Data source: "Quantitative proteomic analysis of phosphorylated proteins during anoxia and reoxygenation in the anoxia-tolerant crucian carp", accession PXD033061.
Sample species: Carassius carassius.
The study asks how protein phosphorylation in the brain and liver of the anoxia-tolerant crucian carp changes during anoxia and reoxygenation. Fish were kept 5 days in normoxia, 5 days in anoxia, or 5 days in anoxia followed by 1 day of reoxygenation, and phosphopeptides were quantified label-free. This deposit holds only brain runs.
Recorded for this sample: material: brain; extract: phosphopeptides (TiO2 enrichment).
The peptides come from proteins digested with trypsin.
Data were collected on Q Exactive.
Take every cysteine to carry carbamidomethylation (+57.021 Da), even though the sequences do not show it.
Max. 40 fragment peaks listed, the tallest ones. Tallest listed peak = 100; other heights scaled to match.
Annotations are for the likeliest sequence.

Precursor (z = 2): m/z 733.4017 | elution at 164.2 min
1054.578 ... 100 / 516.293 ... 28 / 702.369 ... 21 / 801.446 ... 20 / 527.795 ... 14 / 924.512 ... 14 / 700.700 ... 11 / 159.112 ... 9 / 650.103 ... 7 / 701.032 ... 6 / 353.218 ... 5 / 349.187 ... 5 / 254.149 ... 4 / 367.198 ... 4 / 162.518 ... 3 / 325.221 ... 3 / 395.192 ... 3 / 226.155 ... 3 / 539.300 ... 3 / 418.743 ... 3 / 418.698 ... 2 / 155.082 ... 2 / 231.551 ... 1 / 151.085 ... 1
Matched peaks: 155.082: int(PG), 254.149: int(VPG), 353.218: int(VPGV), 395.192: b4-NH3, 516.293: y4, 527.795: y9^2, 539.300: int(PGVVW), 702.369: y5, 801.446: y6, 1054.578: y9
Interpretation: QPSVPGVVWPPFR
Est. probability: 0.90
Monoisotopic mass: 1464.7878 Da
Share of listed intensity explained: 73%
Bond coverage: 4 of 12
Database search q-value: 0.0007
Neutral mass: 1464.789 Da
Residues the ladder does not order: Q1-V4, P5-V7, P10-R13